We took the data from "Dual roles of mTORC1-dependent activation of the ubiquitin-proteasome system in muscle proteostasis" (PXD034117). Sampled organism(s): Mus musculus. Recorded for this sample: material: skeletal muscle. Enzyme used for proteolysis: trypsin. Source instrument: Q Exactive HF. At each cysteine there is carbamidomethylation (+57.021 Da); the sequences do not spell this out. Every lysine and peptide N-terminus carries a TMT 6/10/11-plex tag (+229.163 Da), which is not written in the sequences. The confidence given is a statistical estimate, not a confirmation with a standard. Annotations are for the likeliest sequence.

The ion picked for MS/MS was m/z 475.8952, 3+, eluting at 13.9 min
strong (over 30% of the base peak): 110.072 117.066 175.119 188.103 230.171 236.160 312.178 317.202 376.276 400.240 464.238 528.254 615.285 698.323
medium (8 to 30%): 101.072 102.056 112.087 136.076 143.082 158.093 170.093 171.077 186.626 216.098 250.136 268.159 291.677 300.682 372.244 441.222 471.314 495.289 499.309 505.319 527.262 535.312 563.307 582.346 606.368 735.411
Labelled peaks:
175.119,y1 +R
312.178,y2 +H
441.222,y3 +E
528.254,y4 +S
615.285,y5 +S
317.202,b1 +S
464.238,b2 +M[Oxidation]
563.307,b3 +V
158.093,y1-NH3
698.323,y6-CH4SO
400.240,b2-CH4SO
499.309,b3-CH4SO
535.312,a3
102.056,E immonium
110.072,H immonium
112.087,R-NH3 immonium
230.171,whole tag
Shortlist:
1. SM[Oxidation]VTM[Oxidation]SSEHR: confident
Precursor mass error: +3.3 ppm; Explained intensity: 60%; Bond coverage: 8 of 9; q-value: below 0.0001; From protein: Xin actin-binding repeat-containing protein 2 (Xirp2, Q4U4S6); Order taken from the database: T4-M5